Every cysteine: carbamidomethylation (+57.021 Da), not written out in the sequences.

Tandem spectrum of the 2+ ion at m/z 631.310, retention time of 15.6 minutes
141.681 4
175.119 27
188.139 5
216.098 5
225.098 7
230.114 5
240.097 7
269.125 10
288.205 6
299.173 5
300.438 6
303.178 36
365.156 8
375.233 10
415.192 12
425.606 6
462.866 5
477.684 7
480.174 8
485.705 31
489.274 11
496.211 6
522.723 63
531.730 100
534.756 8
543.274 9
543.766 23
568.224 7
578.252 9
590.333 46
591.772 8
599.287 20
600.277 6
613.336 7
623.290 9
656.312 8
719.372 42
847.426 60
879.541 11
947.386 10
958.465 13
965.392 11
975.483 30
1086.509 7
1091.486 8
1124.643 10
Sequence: ASQQQQ(+0.98)TNSIR
Assignment confidence: 98%
Molecular formula: C49H84N18O21; Monoisotopic mass: 1260.6058 Da; Cleavages seen: 8 of 10; Protein match: Nibrin (NBN, O60934); Position in protein: 446-456; Organism: Homo sapiens; Precursor neutral mass: 1260.605 Da; Order not shown by the fragments: A1-Q3
Fragment assignments: [(175.119, "y1"), (288.205, "y2"), (375.233, "y3"), (489.274, "y4"), (590.333, "y5"), (719.372, "y6"), (847.426, "y7"), (975.483, "y8"), (415.192, "b4"), (958.465, "y8-NH3"), (1086.509, "y9-NH3"), (543.274, "y9-H2O++"), (543.766, "y9-NH3++"), (269.125, "b3-H2O"), (216.098, "int(SQ)")]

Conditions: This one is from Homo sapiens. Sample conditions: run type: fraction series; strain: Jurkat; material: cell lysate; extract: ubiquitinated peptides (COFRADIC enrichment); method: Q Exactive. Proteins were proteolysed with trypsin. The peptide ions were fragmented by HCD.